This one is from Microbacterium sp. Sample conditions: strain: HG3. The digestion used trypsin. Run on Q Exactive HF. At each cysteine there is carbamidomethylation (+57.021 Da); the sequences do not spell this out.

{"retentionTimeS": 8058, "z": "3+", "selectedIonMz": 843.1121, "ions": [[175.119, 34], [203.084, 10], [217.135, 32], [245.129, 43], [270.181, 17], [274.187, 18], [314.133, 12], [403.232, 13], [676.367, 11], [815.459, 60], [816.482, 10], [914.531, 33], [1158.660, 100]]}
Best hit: AMLAEAAGLDPSELPFVGELIEVR 90%
Calculated mass: 2526.3040 Da | Share of listed intensity explained: 90% | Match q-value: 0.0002 | Stretches of unproven order: A1-M2, L3-L14, P15-F16, G18-I21
Peak identities: y10 = 1158.660; y7 = 815.459; int. PF = 245.129; y1 = 175.119; y8 = 914.531; int. PF-CO = 217.135; y2 = 274.187; y3 = 403.232; int. PSE = 314.133; b2 = 203.084